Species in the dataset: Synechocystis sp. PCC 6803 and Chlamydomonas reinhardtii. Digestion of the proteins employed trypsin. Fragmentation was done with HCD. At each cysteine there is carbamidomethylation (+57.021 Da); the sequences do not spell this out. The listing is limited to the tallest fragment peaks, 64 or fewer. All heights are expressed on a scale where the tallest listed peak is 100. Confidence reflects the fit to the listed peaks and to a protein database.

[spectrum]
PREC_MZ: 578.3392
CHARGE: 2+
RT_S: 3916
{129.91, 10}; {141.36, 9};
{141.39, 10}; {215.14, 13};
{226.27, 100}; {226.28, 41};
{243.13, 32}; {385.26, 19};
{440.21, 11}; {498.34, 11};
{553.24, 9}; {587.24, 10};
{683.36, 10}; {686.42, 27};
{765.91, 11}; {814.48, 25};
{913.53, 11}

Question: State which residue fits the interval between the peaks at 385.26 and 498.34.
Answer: The difference is 113.08, which corresponds to leucine or isoleucine (L/I), residue mass 113.08.

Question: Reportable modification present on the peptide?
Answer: No, there is none to report.

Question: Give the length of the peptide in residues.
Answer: 10 residues long.

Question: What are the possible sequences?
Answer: ELVQSTIPLR
Reliability: 99%
Other contenders: none

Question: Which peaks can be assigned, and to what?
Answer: 385.26: y(3); 498.34: y(4); 686.42: y(6); 814.48: y(7); 243.13: b(2); 215.14: a(2)

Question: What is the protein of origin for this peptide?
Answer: 2,4-dienoyl-CoA reductase [(3E)-enoyl-CoA-producing] (CHLRE_17g731850v5, A0A2K3CR15, Chlamydomonas reinhardtii), residues 213 to 222.

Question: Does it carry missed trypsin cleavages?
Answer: Missed cleavages: none.

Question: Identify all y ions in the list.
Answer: y3, y4, y6 and y7.

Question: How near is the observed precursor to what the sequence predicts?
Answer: We calculate m/z 578.3402, so the error is -1.8 ppm.